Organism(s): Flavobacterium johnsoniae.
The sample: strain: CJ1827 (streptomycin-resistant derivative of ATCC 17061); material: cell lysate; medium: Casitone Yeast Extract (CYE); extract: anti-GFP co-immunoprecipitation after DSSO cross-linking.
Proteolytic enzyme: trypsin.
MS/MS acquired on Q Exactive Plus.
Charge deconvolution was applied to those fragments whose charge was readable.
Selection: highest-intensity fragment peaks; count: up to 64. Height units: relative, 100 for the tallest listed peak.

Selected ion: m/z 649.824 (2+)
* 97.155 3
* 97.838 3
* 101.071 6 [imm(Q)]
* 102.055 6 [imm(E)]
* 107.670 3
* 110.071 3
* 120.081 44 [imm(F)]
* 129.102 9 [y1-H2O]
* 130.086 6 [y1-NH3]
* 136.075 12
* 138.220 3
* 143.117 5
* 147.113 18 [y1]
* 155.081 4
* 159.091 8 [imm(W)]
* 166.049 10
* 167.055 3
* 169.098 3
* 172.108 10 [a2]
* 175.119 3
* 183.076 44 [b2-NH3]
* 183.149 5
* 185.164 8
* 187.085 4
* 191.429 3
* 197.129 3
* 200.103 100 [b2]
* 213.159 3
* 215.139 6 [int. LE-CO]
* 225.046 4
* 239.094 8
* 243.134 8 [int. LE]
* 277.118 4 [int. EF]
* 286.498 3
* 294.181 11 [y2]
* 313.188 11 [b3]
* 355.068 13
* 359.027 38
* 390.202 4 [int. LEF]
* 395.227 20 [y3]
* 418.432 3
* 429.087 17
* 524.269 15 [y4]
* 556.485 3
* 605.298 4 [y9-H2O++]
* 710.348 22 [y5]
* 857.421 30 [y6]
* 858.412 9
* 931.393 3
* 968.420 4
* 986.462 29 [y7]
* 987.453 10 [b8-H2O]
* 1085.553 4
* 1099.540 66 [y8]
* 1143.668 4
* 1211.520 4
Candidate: AQLEFWETFK, 99%
Intensity explained: 71%; Bonds covered: 8 of 9; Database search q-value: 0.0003; Organism: Flavobacterium johnsoniae; Observed mass: 1297.633 Da